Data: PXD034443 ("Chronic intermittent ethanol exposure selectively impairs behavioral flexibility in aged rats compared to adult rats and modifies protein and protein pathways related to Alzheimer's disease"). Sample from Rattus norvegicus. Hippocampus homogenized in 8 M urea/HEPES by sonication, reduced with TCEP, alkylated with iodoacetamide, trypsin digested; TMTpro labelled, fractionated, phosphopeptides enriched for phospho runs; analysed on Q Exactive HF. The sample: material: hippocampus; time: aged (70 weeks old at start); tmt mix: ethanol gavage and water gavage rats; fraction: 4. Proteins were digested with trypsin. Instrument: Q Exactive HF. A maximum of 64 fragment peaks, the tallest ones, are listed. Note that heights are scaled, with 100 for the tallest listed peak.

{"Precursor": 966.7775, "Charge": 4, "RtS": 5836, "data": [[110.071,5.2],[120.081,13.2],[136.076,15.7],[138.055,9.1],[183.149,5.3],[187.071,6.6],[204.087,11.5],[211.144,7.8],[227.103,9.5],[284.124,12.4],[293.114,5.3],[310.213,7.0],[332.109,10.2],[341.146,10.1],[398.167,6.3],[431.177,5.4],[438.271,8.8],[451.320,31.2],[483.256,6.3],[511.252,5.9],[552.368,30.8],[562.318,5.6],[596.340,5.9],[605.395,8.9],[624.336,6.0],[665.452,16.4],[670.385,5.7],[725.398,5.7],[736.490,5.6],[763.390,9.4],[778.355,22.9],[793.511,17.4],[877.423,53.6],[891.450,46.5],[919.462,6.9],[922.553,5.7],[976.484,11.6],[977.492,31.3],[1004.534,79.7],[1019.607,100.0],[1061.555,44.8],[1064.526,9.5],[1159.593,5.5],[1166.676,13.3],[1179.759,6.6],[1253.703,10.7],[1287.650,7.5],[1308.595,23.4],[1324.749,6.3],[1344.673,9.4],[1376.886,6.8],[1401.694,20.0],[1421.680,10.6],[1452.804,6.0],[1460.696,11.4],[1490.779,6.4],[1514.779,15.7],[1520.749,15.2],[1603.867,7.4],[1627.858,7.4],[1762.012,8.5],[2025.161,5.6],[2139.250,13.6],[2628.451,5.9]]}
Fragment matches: 120.081 = imm F, 183.149 = internal PL-28, 187.071 = internal EG, 211.144 = internal PL, 227.103 = internal PE, 284.124 = internal GPE, 310.213 = internal VPL, 341.146 = internal GPEG, 438.271 = internal PLVQ, 451.320 = y1, 552.368 = y2, 562.318 = b2, 596.340 = internal PLVQAS, 665.452 = y3, 736.490 = y4, 763.390 = b4, 793.511 = y5, 891.450 = b5, 922.553 = y6, 1004.534 = b6, 1019.607 = y7, 1061.555 = b7, 1166.676 = y8, 1253.703 = y9, 1287.650 = b9, 1324.749 = y10, 1344.673 = b10, 1401.694 = b11, 1452.804 = y11, 1514.779 = b12, 1627.858 = b13, 1762.012 = y14
Suggested sequence: [TMTpro]-QESNQIGPEGGILSSTTVPLVQASFPEGALTK[TMTpro]
Estimated confidence: almost certain, 99%
PTMs: a TMTpro tag on the N-terminus and a TMTpro tag on K32
Bonds covered: 22 of 31
Stretches of unproven order: Q1-E2, S3-N4, P8-E9, S14-V18, P19-V21